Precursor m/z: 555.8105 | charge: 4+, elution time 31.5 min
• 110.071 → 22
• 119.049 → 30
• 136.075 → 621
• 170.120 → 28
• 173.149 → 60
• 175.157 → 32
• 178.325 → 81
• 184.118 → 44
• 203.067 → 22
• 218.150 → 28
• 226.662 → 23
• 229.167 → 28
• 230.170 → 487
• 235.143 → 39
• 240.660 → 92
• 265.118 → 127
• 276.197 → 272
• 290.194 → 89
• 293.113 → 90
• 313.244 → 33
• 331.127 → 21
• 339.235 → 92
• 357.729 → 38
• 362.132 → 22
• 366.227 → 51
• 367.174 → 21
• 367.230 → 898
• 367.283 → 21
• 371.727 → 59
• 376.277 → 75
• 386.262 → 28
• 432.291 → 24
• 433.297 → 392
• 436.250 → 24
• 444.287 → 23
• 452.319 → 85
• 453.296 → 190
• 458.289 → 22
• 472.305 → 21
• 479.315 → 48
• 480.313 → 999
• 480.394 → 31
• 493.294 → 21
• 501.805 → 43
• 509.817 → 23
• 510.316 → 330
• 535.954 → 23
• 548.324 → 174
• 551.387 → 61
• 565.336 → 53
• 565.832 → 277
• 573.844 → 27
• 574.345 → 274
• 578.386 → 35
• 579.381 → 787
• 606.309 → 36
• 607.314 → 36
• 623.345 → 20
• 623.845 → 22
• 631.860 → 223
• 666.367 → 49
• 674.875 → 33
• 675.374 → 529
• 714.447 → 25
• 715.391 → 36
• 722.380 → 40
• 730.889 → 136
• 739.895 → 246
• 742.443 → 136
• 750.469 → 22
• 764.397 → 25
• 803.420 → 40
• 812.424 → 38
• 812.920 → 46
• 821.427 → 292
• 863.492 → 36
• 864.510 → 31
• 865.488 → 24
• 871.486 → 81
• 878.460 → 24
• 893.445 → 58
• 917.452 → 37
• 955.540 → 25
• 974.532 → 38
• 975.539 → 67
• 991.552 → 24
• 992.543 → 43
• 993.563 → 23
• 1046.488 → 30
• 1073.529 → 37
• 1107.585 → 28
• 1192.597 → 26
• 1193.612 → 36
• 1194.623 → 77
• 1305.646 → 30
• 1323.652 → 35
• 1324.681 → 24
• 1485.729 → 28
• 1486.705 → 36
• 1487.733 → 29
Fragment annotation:
m/z 110.071: imm H
m/z 136.075: imm Y
m/z 184.118: b1++
m/z 203.067: SD internal
m/z 230.170: intact tag
m/z 240.660: b2++
m/z 265.118: YE-CO internal
m/z 290.194: b3++
m/z 293.113: YE internal
m/z 331.127: SDQ internal
m/z 339.235: a1+
m/z 367.230: b1+
m/z 371.727: b4++
m/z 376.277: y1+
m/z 433.297: y2+
m/z 436.250: b5++
m/z 444.287: y4-H2O++
m/z 452.319: a2+
m/z 453.296: y4++
m/z 472.305: NK(+229.16) internal
m/z 480.313: b2+
m/z 501.805: y5-NH3++
m/z 510.316: y5++
m/z 548.324: y3+
m/z 551.387: a3+
m/z 565.336: y6-H2O++
m/z 565.832: y6-NH3++
m/z 574.345: y6++
m/z 579.381: b3+
m/z 623.345: y7-NH3++
m/z 623.845: y7-NH3++ iso1
m/z 631.860: y7++
m/z 666.367: y8-H2O++
m/z 675.374: y8++
m/z 714.447: a4+
m/z 715.391: DQNK(+229.16) internal
m/z 730.889: y9-H2O++
m/z 739.895: y9++
m/z 742.443: b4+
m/z 812.424: y10-H2O++
m/z 812.920: y10-NH3++
m/z 821.427: y10++
m/z 871.486: b5+
Proposed peptide: (+229.16)-HLVYESDQNK(+229.16)DGK(+229.16) - firm, 99%
Modifications: a TMT 6/10/11-plex tag on the N-terminus, a TMT 6/10/11-plex tag on K10 and a TMT 6/10/11-plex tag on K13
Calculated mass: 2219.2155 Da
Protein match: Calumenin (CALU, O43852)
Protein positions: 272-284
Taxon: Homo sapiens
Precursor neutral mass: 2219.213 Da
Order taken from the database: none

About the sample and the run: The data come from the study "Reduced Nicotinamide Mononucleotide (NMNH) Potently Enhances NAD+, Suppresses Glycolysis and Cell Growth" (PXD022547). Sampled organism(s): Homo sapiens. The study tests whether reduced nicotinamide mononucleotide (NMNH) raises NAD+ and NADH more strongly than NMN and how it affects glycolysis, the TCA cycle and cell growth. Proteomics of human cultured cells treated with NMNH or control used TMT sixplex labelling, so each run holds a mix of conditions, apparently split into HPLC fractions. Proteins extracted in 8 M urea, reduced, alkylated, trypsin digested 14 h, TMT sixplex labelled, pooled, desalted, HPLC fractionated; nano-LC-MS/MS on Orbitrap Fusion Lumos in data-dependent acquisition. Sample details: material: cultured cells. The digestion used trypsin. Acquisition: HCD on Orbitrap Fusion Lumos.